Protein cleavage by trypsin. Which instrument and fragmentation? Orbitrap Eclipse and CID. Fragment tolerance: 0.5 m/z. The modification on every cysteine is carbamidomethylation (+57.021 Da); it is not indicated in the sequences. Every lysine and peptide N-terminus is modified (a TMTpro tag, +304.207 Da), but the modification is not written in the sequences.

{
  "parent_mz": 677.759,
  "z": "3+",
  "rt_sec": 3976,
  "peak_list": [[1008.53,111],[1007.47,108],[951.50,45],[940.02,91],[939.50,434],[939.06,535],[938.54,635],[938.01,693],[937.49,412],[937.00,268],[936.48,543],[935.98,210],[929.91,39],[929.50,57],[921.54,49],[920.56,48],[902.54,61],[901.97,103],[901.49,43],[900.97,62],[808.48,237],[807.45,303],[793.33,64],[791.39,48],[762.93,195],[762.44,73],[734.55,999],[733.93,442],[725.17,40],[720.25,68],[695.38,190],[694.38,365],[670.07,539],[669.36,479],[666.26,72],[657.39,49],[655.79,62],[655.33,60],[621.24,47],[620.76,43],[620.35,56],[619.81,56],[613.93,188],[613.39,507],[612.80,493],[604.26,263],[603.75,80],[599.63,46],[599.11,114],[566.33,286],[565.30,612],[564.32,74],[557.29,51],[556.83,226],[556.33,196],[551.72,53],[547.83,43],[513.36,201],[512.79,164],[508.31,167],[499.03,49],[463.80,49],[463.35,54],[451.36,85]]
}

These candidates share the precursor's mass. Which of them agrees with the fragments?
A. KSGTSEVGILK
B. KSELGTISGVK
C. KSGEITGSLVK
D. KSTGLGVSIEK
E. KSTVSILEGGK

Which one? E, KSTVSILEGGK. Ion matches (b and y): 6 for A, 7 for B, 5 for C, 6 for D and 16 for E.

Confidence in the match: 0.99
Marked peaks: 451.36 y1, 508.31 y2, 565.30 y3, 694.38 y4, 807.45 y5, 920.56 y6, 512.79 b4^2+, 556.83 b5^2+, 613.39 b6^2+, 669.36 b7^2+, 733.93 b8^2+, 762.93 b9^2+, 1007.47 y7 or b4-NH3, 566.33 y3 iso1, 695.38 y4 iso1